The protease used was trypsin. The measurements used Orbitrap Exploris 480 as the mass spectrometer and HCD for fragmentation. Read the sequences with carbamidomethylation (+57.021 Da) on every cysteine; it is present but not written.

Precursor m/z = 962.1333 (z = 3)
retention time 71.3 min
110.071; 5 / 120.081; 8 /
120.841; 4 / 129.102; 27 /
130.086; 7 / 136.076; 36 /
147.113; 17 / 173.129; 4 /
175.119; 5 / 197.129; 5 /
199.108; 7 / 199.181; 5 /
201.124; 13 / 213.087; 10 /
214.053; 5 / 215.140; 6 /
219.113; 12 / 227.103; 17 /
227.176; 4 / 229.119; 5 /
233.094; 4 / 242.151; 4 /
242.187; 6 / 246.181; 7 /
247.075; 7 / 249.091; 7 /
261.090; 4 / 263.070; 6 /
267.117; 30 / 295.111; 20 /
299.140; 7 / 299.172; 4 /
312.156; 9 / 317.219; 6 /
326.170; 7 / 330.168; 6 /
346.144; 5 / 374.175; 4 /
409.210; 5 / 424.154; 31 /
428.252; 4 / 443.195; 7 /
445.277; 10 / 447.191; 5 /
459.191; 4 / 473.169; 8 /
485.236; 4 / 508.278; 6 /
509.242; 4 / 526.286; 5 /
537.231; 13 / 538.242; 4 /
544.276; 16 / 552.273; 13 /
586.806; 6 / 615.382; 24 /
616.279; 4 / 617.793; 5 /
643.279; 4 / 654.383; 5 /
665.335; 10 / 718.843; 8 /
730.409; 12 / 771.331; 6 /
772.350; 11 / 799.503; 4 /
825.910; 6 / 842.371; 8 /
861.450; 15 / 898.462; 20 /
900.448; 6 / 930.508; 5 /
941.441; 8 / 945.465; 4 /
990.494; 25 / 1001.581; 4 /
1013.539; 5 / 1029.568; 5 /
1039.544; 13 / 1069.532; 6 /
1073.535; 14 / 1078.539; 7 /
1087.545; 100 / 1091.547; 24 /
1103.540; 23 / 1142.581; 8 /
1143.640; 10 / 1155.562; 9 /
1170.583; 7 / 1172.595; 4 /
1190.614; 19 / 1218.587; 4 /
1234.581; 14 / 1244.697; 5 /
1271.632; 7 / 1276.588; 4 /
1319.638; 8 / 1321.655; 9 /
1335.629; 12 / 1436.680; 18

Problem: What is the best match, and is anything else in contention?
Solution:
1. YMELKPDITVMDITM(ox)PEMDGLQAVK (confidence 99%)

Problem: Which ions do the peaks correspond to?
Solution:
mz,ion
129.102,y1-H2O
130.086,y1-NH3
136.076,Imm-Y
147.113,y1
173.129,int. TV-CO
197.129,int. IT-H2O
199.108,int. PE-CO
201.124,int. TV
213.087,int. PD
215.140,int. IT
227.103,int. PE
229.119,int. DI
233.094,int. ME-CO
242.151,int. LQ
242.187,int. LK
246.181,y2
247.075,int. MD
249.091,int. TM(ox)
261.090,int. ME
267.117,a2
295.111,b2
299.172,int. GLQ
312.156,int. DIT-H2O
317.219,y3
326.170,int. PDI
330.168,int. DIT
346.144,int. VMD
374.175,int. MEL
424.154,b3
428.252,y4-NH3
445.277,y4
447.191,int. TVMD
473.169,int. PEMD
526.286,int. PDITV
544.276,y10^2
586.806,b10-H2O^2
615.382,y6
617.793,y11^2
643.279,int. PEMDGL
665.335,b5
718.843,b12^2
730.409,y7
825.910,b14^2
861.450,y8
990.494,b8
1069.532,y10-H2O
1073.535,b9-H2O
1087.545,y10
1091.547,b9
1170.583,y11-CH4SO
1172.595,b10-H2O
1190.614,b10
1234.581,y11
1271.632,y12-CH4SO
1321.655,b11
1335.629,y12
1436.680,b12

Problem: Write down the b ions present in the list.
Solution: b2, b3, b5, b8, b9, b10, b11, b12 and b14.

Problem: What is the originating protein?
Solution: Stage 0 sporulation protein A homolog (GQ588_11590, A0A857DIX4), residues 43 to 67.

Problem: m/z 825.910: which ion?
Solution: The identity of the m/z 825.910 peak is b14^2: the first 14 residues (YMELKPDITVMDIT), charge 2+.

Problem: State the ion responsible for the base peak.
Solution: Peak m/z 1087.545 -> y10: the last 10 residues (PEMDGLQAVK), charge 1+.